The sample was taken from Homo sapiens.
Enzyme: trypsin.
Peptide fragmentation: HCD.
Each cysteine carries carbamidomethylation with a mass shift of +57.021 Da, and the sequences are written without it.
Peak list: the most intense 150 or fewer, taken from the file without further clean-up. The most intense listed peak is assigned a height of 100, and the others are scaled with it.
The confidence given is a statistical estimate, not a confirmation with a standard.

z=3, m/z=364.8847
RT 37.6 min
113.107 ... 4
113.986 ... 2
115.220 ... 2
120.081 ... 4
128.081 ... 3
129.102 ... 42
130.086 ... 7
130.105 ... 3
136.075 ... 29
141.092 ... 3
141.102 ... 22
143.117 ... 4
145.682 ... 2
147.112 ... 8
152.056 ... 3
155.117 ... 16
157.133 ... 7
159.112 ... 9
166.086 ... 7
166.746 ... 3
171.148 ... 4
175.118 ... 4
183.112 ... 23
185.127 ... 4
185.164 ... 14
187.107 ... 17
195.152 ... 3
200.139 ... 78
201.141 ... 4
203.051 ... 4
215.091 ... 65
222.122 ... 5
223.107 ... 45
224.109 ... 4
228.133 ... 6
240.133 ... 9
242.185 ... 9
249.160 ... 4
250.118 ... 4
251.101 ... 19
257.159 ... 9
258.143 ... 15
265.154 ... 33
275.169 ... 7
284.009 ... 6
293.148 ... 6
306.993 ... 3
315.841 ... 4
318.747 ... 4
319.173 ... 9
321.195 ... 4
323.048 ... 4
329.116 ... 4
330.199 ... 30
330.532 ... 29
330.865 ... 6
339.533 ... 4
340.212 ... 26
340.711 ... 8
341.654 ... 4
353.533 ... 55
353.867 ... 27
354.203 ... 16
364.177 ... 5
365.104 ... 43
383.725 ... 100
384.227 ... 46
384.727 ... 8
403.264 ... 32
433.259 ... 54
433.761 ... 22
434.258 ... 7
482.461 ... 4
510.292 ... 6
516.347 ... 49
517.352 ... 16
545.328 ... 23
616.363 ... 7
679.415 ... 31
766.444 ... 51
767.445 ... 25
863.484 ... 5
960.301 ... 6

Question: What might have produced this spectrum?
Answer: NLVSYLKQK [0.99]

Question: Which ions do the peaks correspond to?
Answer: y1 = 147.112, y2 = 275.169, y3 = 403.264, y4 = 516.347, y5 = 679.415, y5^2 = 340.212, y6 = 766.444, y6^2 = 383.725, y7^2 = 433.259, b2 = 228.133, y1-H2O = 129.102, y1-NH3 = 130.086, y2-H2O = 257.159, y2-NH3 = 258.143, a2 = 200.139, int VS-CO = 159.112, int VS = 187.107, int SY-CO = 223.107, int LK = 242.185, int SY = 251.101, Imm-Y = 136.075, y1-H2O M+1 = 130.105, a2 M+1 = 201.141, int SY-CO M+1 = 224.109, y5^2 M+1 = 340.711, y6^2 M+1 = 384.227, y6^2 M+2 = 384.727, y7^2 M+1 = 433.761, y4 M+1 = 517.352, y6 M+1 = 767.445

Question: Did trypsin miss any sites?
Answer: 1, namely after K7.

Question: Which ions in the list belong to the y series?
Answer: y1, y2, y3, y4, y5, y6 and y7.

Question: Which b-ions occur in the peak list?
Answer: b2.